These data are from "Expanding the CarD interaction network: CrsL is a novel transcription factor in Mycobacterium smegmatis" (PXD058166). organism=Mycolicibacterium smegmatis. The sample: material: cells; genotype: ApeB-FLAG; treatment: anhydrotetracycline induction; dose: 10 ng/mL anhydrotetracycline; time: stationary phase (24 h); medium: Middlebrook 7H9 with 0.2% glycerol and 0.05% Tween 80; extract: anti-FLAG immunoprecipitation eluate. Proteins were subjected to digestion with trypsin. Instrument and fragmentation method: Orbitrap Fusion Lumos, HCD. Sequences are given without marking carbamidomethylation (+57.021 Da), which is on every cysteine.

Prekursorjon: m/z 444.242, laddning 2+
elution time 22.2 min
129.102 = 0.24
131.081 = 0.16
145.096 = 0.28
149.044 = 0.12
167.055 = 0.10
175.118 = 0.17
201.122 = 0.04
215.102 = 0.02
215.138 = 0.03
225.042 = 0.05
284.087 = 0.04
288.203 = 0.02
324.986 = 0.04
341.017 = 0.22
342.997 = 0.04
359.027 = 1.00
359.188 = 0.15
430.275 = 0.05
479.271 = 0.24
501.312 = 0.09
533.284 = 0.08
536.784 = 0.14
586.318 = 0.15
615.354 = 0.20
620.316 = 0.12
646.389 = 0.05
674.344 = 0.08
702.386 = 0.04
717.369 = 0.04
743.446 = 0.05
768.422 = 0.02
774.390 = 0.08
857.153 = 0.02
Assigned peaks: [(175.12, "y_1"), (359.19, "y_7^2"), (533.28, "y_5"), (620.32, "y_6"), (717.37, "y_7"), (774.39, "y_8")]
Peptide: IGPSGMAVR
Reliability: 0.99
Molecular formula: C37H66N12O11S; Bonds covered: 5 of 8; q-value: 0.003; Neutral mass: 886.469 Da